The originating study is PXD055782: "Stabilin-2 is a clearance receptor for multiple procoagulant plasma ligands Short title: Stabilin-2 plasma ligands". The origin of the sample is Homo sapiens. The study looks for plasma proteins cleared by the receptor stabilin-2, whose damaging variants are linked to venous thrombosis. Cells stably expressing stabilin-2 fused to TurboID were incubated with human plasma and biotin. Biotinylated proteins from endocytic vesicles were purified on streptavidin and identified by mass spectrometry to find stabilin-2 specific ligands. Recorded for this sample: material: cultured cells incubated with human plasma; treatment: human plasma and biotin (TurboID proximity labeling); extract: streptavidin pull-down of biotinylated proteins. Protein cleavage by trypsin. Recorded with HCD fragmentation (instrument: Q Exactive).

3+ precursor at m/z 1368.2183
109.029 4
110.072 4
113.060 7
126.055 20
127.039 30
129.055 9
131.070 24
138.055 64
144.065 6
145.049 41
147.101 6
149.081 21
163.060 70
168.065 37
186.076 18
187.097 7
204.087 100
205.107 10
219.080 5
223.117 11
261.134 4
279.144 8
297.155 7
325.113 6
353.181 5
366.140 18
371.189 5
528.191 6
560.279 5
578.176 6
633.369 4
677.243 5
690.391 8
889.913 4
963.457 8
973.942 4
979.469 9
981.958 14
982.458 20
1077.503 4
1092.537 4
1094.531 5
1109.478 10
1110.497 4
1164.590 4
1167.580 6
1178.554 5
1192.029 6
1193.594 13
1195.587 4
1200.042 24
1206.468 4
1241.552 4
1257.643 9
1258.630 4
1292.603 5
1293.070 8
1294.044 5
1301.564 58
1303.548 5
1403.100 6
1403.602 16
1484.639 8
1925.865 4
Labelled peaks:
633.369 y5
690.391 y6 +G
979.469 y8 +C(cam)E
1092.537 y9 +L
1193.594 y10 +T
578.176 b5
677.243 b6 +V
1206.468 b11
219.080 a2
138.055 ox HexNAc fragment
144.065 ox HexNAc fragment
168.065 ox HexNAc-2H2O
186.076 ox HexNAc-H2O
204.087 ox HexNAc
366.140 ox HexHexNAc
528.191 ox Hex2HexNAc
1200.042 Y0^2
1301.564 Y1^2
1403.100 Y2^2
1403.602 Y2^2 M+1
Sequences that fit:
* DMSDEVGC(cam)VN(HexNAc2Hex8)VTLC(cam)EGPNKFK as its M+1 isotope, probability 90%
Modified residues: carbamidomethylation on C8, an N-glycan of composition HexNAc2Hex8 on N10 and carbamidomethylation on C14 | Explained intensity: 48% | Bond coverage: 7 of 20